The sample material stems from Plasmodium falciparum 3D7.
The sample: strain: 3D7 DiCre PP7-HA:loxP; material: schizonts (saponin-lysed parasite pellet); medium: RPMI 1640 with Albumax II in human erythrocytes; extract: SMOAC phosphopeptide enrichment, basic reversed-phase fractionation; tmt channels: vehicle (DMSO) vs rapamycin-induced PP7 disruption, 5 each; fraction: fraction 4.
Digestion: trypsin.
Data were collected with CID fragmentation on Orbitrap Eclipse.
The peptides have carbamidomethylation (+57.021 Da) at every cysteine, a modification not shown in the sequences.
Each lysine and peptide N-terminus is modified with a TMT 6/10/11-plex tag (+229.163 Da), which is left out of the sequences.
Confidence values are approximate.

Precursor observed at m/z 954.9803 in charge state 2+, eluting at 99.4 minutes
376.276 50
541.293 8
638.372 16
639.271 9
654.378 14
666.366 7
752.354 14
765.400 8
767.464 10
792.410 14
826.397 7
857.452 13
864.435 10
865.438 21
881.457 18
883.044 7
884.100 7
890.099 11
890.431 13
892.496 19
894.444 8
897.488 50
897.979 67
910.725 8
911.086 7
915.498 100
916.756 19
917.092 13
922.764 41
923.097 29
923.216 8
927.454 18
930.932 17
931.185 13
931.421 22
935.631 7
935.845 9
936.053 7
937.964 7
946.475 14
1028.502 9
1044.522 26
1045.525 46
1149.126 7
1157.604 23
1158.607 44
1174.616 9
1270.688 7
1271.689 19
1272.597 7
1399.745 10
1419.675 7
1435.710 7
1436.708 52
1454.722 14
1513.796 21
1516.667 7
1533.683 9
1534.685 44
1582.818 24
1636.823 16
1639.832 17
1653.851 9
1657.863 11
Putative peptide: S(ph)NQIIYNEFDK, probability 99%
Formula: C77[13C]8H132N17[15N]2O28P
Theoretical neutral mass: 1907.9436 Da
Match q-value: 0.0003
Source protein: Uncharacterized protein (PF3D7_1464500, Q8IKJ2)
Residues: 2817-2827
Organism: Plasmodium falciparum
Precursor neutral mass: 1907.946 Da
Peak identities: 376.276: y1; 638.372: y3; 881.457: y5; 1044.522: y6; 1157.604: y7; 1270.688: y8; 639.271: b3; 752.354: b4; 865.438: b5; 1028.502: b6; 1533.683: b10; 864.435: y5-NH3; 541.293: b3-H3PO4; 654.378: b4-H3PO4; 767.464: b5-H3PO4; 1435.710: b10-H3PO4; 1516.667: b10-NH3; 946.475: prec-NH3^2